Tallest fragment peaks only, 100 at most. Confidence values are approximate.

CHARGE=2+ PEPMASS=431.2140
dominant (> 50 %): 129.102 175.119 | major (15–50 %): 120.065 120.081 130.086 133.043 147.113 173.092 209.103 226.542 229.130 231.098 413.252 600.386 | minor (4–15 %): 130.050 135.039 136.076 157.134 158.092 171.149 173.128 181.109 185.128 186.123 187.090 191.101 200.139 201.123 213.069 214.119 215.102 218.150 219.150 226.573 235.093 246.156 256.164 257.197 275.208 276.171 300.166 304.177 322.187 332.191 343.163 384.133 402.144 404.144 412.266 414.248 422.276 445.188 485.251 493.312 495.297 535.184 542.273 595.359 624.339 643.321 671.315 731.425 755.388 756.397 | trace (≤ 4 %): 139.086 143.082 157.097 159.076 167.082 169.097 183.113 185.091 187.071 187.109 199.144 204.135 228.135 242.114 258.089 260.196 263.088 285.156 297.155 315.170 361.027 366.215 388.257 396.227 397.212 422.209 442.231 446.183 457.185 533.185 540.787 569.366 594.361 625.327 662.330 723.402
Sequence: unknown
Observed mass: 860.413 Da

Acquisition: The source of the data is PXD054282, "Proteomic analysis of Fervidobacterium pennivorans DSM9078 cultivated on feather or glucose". The sample comes from Fervidobacterium pennivorans DSM 9078. Sample conditions: strain: DSM 9078; genome: CP003260. Protease for the digest: trypsin. The instrument was Orbitrap Exploris 480.